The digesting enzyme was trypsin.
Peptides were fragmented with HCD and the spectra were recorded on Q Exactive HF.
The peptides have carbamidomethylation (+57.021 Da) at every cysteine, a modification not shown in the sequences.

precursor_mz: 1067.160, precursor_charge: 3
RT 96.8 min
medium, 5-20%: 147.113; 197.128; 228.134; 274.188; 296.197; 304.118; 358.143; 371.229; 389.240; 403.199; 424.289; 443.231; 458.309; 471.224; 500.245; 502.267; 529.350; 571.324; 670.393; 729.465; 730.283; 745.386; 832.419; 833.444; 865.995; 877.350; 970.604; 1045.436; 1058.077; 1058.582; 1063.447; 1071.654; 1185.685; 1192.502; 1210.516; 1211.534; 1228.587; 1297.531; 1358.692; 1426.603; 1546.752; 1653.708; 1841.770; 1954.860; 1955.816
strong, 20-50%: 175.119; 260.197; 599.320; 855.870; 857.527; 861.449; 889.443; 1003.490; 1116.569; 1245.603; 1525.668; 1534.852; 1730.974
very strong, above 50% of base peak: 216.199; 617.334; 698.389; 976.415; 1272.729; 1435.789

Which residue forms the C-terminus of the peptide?
Lysine, i.e. K.

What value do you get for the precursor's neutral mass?
That works out to 3198.458 Da: (m/z − 1.00728) × 3.

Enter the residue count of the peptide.
It has 29 residues.

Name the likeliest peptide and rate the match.
HGFESGDFVSFSEVQGMIELNGSQPMEIK (confident, 99%)

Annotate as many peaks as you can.
147.11 y1; 228.13 internal VQ; 260.20 y2; 358.14 internal PME; 371.23 y3-H2O; 389.24 y3; 471.22 internal PMEI; 502.27 y4-H2O; 599.32 y5-H2O; 617.33 y5; 730.28 b7; 745.39 y6; 832.42 y7; 855.87 b16++; 877.35 b8; 889.44 y8; 976.42 b9; 1003.49 y9; 1045.44 b10-H2O; 1063.45 b10; 1116.57 y10; 1192.50 b11-H2O; 1210.52 b11; 1228.59 y11-NH3; 1245.60 y11; 1297.53 b12; 1358.69 y12; 1426.60 b13; 1525.67 b14; 1546.75 y14; 1653.71 b15; 1841.77 b17; 1954.86 b18

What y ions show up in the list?
y1, y2, y3, y5, y6, y7, y8, y9, y10, y11, y12 and y14.

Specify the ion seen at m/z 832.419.
mz=832.419; ion=y7; description=the last 7 residues (SQPMEIK), charge 1+